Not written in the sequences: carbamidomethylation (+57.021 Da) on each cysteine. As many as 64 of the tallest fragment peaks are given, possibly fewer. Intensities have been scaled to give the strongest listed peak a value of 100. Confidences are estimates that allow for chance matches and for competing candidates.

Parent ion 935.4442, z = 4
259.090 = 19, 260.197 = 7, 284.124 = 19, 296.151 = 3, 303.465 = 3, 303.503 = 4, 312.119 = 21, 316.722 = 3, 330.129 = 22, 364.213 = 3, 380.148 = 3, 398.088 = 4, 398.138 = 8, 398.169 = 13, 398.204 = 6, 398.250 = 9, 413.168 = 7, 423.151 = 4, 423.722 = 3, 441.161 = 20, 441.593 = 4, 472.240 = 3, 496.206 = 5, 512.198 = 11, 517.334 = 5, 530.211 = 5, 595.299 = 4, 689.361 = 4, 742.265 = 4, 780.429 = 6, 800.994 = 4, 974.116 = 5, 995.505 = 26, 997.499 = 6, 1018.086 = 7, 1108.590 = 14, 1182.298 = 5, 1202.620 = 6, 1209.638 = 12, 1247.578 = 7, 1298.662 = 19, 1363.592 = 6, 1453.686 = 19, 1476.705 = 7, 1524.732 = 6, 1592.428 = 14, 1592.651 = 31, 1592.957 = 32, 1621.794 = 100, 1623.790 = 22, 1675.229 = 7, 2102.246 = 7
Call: EAEEAVETASSGETNKEIEIPADETLSEFDKEIK (90%)
Theoretical neutral mass: 3737.7531 Da; Explained intensity: 46%; Backbone bonds with an ion: 9 of 33; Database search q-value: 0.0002; Protein match: 26S proteasome non-ATPase regulatory subunit 1 (A0A5K4FCI3); Location: 335-368; Precursor neutral mass: 3737.748 Da; Order taken from the database: E1-E3, E4-A5, V6-I20, A22-E24, S27-D30, K31-E32, I33-K34
Peak identities: 260.197 (y2), 284.124 (int(PAD)), 312.119 (b3-H2O), 330.129 (b3), 413.168 (int(PADE)), 441.161 (b4-H2O), 512.198 (b5-H2O), 517.334 (y4), 530.211 (b5), 995.505 (y8), 1108.590 (y9), 1209.638 (y10), 1524.732 (y13), 1621.794 (y14)

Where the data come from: The analysed material came from Schistosoma mansoni. Sample details: material: esophageal fragment; time: adult, 45 days after mouse infection. Digest: trypsin.